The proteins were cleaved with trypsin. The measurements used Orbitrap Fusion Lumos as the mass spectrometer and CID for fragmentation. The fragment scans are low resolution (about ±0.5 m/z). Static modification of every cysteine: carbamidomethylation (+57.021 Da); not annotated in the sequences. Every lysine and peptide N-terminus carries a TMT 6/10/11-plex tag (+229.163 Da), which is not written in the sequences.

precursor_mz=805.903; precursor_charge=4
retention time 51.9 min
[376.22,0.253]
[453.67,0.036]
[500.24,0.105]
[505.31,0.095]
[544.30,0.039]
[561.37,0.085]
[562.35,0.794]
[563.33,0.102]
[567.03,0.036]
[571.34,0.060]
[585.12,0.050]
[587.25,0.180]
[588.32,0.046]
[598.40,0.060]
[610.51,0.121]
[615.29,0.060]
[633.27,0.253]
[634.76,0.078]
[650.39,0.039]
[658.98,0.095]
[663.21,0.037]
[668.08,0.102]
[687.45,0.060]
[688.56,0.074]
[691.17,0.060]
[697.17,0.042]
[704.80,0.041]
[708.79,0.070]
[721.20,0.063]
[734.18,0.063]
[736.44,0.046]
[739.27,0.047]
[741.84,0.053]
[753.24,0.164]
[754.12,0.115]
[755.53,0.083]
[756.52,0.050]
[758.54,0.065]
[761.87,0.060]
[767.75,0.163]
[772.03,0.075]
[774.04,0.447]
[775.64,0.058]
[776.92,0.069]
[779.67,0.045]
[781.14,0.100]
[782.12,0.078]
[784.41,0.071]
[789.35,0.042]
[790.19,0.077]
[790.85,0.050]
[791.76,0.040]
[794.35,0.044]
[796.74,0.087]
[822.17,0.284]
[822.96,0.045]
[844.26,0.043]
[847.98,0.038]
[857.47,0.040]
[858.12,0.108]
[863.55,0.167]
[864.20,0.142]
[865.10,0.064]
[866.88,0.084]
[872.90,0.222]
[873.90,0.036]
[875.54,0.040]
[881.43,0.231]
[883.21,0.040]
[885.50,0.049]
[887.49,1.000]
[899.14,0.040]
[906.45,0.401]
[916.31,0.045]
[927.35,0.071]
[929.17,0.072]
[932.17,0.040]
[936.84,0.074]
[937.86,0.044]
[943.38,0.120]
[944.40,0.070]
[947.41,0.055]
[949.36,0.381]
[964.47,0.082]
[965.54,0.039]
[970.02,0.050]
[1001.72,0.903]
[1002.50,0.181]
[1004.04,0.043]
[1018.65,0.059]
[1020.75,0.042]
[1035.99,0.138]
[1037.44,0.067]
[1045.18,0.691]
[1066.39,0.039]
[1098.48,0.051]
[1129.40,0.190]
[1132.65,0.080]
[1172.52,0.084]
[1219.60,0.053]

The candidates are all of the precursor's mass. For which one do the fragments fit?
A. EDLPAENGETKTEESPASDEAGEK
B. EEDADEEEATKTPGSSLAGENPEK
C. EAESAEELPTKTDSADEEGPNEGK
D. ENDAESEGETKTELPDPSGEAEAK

A = EDLPAENGETKTEESPASDEAGEK. b and y ions with a match: 26 for A, 9 for B, 8 for C and 15 for D.

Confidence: 0.99
Peak identities:
- y(1), 376.22
- y(2), 505.31
- y(3)-18, 544.30
- y(3), 562.35
- y(3)+i, 563.33
- b(3), 587.25
- b(3)+i, 588.32
- y(10)(2+), 610.51
- y(4), 633.27
- b(5), 755.53
- b(5)+i, 756.52
- b(11)(2+), 822.17
- b(12)-18(2+), 863.55
- b(12)(2+) or y(21)-18(3+), 872.90
- y(7), 964.47
- y(7)+i, 965.54
- b(14)(2+), 1001.72
- b(15)-18(2+), 1035.99
- b(15)(2+), 1045.18
- b(17)(2+), 1129.40
- y(9), 1132.65
- b(18)(2+), 1172.52
- y(10), 1219.60